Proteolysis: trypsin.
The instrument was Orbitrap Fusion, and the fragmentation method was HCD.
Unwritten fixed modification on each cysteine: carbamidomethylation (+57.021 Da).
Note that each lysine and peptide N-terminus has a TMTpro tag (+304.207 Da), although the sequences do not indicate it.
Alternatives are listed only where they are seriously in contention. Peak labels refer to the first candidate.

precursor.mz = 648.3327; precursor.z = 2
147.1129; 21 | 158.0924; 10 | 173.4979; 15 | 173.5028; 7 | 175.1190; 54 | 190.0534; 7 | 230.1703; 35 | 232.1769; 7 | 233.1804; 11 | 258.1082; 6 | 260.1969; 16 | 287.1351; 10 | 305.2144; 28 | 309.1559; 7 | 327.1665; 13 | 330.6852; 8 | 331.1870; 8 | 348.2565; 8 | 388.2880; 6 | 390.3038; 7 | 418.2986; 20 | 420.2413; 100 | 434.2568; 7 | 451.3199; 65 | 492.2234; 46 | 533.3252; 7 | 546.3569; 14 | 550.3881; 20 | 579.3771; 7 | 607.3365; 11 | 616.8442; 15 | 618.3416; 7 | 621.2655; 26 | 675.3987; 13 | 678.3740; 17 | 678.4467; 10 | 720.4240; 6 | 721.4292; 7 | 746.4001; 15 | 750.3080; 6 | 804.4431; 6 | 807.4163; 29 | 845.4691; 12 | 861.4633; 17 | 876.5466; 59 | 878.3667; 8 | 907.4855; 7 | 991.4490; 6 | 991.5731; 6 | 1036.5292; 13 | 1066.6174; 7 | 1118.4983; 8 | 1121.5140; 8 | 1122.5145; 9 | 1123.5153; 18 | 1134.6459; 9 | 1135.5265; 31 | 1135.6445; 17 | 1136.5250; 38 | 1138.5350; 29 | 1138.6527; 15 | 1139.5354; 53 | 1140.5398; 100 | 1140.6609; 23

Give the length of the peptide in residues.
Number of residues: 8.

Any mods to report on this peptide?
None to report.

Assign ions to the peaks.
  175.1190 y1
  492.2234 y4
  305.2144 cleaved tag
  621.2655 y5
  418.2986 b1
  861.4633 b5
  546.3569 b2
  675.3987 b3
  158.0924 y1-NH3
  287.1351 y2-NH3
  878.3667 y7
  390.3038 a1
  750.3080 y6
  804.4431 b4

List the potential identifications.
LQEEGMER
Match confidence: 0.99

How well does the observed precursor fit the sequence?
The calculated value is m/z 648.3329, and the resulting error is -0.3 ppm.

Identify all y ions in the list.
y1, y4, y5, y6 and y7.